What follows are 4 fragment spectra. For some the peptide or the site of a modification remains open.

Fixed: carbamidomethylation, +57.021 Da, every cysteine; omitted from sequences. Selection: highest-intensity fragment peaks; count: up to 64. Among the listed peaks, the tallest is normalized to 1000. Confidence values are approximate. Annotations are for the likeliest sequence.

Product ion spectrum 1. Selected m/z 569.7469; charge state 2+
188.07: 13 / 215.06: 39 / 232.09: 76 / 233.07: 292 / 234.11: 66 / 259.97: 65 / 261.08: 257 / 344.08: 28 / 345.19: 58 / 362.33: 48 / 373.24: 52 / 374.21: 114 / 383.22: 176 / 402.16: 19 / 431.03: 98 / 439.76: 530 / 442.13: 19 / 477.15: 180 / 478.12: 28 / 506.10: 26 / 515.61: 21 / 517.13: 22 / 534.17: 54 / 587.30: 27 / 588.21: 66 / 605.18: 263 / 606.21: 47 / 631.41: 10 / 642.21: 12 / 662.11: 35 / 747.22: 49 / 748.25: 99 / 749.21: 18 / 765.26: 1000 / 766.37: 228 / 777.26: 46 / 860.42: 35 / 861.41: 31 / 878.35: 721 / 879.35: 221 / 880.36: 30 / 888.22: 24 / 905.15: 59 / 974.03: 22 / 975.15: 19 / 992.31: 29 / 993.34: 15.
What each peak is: no ion series assigned
Proposed sequence: unassigned

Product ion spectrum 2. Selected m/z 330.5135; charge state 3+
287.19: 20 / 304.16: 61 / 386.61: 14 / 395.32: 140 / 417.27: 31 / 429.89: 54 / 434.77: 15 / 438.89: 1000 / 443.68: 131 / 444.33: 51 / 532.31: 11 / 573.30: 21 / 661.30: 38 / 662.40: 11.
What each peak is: 395.32 y6++
Proposed sequence: TVEDEKLR
Chance of being right: 0.70
Lower-ranked matches: something else (0.30)

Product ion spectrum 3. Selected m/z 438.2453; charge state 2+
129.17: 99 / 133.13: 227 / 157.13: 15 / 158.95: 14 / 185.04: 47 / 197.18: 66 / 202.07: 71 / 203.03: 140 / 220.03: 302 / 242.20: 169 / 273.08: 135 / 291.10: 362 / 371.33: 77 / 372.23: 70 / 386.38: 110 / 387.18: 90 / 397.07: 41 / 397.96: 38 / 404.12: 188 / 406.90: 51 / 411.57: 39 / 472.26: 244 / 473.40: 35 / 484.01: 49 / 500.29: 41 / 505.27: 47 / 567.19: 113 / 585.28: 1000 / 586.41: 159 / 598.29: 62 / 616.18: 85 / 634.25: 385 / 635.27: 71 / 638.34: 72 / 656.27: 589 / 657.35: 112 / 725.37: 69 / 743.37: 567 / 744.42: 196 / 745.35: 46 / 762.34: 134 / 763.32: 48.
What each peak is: 404.12 y3 +KEK; 505.27 y4 +T; 634.25 y5 +E; 762.34 y6 +Q; 242.20 b2 +LQ; 371.33 b3 +E; 472.26 b4 +T; 129.17 y1-H2O; 473.40 b4 isotope; 635.27 y5 isotope; 763.32 y6 isotope
Proposed sequence: LQETKEK
Chance of being right: 0.70
Lower-ranked matches: something else (0.30)

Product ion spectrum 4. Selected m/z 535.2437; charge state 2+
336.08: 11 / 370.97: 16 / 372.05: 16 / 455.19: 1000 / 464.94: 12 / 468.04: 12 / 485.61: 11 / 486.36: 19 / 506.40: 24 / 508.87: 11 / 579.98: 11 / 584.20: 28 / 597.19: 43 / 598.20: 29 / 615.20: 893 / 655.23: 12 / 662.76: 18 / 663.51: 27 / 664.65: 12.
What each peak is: 455.19 y5; 584.20 y6 +E; 615.20 b5; 597.19 b5-H2O
Proposed sequence: LNEEEPPGGQ
Chance of being right: 0.60
Lower-ranked matches: something else (0.40)

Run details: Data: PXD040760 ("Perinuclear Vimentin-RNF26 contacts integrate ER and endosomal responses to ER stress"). Sample source (organism): Homo sapiens. The study asks how the ER-embedded ubiquitin ligase RNF26 and vimentin filaments anchor the perinuclear ER and endosomes. Proteins pulled down with the GST-tagged RNF26 cytoplasmic tail were separated by SDS-PAGE. Selected silver-stained bands, and the same gel regions in the GST control lane, were cut out and identified by LC-MS. The proteins were cleaved with trypsin. Run on LTQ FT Ultra, fragmented with CID. Fragment tolerance: 0.5 m/z.